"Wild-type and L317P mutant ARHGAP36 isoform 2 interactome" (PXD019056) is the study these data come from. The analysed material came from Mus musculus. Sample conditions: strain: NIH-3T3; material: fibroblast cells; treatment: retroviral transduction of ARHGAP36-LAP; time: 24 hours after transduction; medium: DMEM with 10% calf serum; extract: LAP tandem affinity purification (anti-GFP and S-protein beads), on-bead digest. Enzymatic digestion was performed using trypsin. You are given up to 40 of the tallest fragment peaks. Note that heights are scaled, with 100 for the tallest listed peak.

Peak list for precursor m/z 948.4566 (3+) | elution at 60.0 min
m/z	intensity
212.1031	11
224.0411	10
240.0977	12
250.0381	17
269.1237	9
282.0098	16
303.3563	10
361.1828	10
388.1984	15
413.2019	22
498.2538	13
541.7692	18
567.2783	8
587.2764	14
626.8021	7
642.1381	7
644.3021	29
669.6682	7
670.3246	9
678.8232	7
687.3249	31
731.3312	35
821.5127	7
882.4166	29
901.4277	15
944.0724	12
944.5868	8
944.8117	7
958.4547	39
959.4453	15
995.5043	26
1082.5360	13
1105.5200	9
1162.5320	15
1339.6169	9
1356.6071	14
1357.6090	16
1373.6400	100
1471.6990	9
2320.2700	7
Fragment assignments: {"361.1828": "y3+", "587.2764": "y5+", "644.3021": "y6+", "731.3312": "y7+", "901.4277": "y9+", "958.4547": "y10+", "1105.5200": "y11+", "1162.5320": "y12+", "1373.6400": "y14+", "687.3249": "y14++", "413.2019": "b4+", "882.4166": "b9+", "995.5043": "b10+", "1082.5360": "b11+", "1357.6090": "b13+", "1356.6071": "y14-NH3+", "1339.6169": "b13-H2O+", "212.1031": "internal PN", "269.1237": "internal PNG"}
Ranking:
1. SPLDPDSGLLSC(+71.04)TLPNGFGGLSGPEGER, 0.98
Molecular formula: C121H191N33O44S | Theoretical neutral mass: 2842.3443 Da | Matched intensity: 67% | Cleavages seen: 14 of 27 | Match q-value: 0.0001 | Organism: Mus musculus | Order not shown by the fragments: S1-D4, P5-L9, C12-T13, P15-N16, G20-L21, P24-E25, G26-R28